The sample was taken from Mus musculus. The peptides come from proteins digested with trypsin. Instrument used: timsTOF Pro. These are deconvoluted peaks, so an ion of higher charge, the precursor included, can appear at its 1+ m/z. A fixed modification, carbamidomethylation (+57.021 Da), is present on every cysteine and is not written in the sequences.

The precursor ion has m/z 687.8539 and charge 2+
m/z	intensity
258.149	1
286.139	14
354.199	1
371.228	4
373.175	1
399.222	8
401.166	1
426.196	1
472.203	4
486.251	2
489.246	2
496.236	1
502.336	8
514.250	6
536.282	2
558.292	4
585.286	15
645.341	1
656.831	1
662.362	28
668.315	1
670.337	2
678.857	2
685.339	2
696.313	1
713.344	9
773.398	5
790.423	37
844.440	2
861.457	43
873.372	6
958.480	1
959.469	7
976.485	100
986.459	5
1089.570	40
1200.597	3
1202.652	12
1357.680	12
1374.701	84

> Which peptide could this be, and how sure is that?
GDILDAQCLK(+86.04)R, probability 90%

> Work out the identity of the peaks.
b3 286.139; a4 371.228; b4 399.222; a5 486.251; b5-H2O 496.236; y3 502.336; b5 514.250; y8-H2O++ 536.282; b6 585.286; y4-NH3 645.341; y4 662.362; b7-NH3 696.313; b7 713.344; y5-NH3 773.398; y5 790.423; y6-NH3 844.440; y6 861.457; b8 873.372; y7-H2O 958.480; y7 976.485; b9 986.459; y8 1089.570; b10 1200.597; y9 1202.652; parent 1374.701

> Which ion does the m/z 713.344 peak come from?
The peak at m/z 713.344 is the ion b7, which here means the first 7 residues (GDILDAQ), charge 1+.

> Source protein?
NADPH-dependent 3-keto-steroid reductase Hsd3b4 (Hsd3b4, Q61767), residues 61 to 71; number of other genes with the same peptide: 2.

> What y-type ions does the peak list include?
y3, y4, y5, y6, y7, y8 and y9.